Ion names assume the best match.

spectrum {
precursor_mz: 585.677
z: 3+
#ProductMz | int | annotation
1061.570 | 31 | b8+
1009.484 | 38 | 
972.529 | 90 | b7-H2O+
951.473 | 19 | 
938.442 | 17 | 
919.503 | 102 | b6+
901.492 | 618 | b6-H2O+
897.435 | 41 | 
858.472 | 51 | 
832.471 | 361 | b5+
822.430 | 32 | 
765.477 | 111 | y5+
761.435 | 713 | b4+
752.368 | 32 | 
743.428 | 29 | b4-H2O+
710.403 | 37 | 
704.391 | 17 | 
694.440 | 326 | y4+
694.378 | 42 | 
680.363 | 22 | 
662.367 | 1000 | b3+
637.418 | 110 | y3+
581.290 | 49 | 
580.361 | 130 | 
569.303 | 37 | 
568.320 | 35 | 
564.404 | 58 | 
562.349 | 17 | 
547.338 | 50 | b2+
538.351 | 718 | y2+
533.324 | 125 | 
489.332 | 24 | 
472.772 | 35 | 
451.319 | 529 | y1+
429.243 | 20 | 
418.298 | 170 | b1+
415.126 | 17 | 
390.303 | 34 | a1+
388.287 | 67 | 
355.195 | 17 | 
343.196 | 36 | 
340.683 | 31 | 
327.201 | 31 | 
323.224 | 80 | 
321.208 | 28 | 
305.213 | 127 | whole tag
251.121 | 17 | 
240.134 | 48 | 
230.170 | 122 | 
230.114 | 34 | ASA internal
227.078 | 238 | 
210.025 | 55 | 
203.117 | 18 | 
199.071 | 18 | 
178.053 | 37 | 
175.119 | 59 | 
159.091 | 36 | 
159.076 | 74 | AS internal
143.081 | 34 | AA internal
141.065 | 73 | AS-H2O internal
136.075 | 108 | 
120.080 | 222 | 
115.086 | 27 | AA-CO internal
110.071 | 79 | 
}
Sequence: (tmtpro)-LEDVASAAGVSK(tmtpro), confident, 99%
Elemental formula: C64[13C]14H133N15[15N]4O25
Monoisotopic mass: 1754.0071 Da
Cleavages seen: 11 of 11
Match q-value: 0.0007
Observed mass: 1754.009 Da

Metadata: The proteins had been digested by trypsin. Measurements were performed with Orbitrap Exploris 480 as the instrument. Processing: isotope clusters collapsed and converted to charge 1; other peaks left as measured.